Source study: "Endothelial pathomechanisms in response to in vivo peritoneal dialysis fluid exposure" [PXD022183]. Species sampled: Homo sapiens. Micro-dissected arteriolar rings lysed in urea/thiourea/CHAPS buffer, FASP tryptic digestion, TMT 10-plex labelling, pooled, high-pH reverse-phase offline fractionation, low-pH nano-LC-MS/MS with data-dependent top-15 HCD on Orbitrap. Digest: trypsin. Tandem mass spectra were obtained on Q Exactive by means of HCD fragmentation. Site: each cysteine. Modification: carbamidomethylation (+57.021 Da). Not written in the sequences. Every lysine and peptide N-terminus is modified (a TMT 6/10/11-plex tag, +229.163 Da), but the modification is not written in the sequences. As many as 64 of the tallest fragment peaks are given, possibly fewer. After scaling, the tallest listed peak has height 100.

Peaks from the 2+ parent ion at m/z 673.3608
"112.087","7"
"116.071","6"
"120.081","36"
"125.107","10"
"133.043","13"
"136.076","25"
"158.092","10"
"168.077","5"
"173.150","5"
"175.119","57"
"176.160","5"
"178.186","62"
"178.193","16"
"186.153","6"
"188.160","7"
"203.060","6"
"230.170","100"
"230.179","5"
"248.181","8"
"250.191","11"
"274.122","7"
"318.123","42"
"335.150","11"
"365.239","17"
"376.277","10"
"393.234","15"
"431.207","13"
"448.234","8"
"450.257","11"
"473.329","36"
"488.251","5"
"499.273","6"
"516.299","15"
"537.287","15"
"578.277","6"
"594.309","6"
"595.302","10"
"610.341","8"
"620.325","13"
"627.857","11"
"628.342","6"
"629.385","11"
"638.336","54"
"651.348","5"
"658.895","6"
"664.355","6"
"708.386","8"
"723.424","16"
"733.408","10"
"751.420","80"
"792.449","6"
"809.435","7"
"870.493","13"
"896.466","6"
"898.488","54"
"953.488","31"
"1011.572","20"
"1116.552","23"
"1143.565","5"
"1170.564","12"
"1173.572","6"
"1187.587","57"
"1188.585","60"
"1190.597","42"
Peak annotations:
  112.087 immonium R-NH3
  120.081 immonium F
  133.043 immonium C(cam)
  136.076 immonium Y
  158.092 y1-NH3
  175.119 y1
  230.170 intact tag
  274.122 LC internal
  318.123 y2-NH3
  335.150 y2
  365.239 a1
  393.234 b1
  431.207 y3-NH3
  448.234 y3
  450.257 b2
  537.287 b3
  578.277 y4-NH3
  595.302 y4
  610.341 a4
  620.325 b4-H2O
  638.336 b4
  664.355 prec-H2O²⁺
  708.386 y5
  723.424 a5
  733.408 b5-H2O
  751.420 b5
  809.435 y6
  870.493 a6
  896.466 y7
  898.488 b6
  953.488 y8
  1011.572 b7
Proposed peptides:
  YGSTLFLCR	almost certain, 99%
Modified residues: only the fixed ones; Error: +0.6 ppm; Share of listed intensity explained: 60%; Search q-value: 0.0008; Taxon: Homo sapiens; Stretches of unproven order: none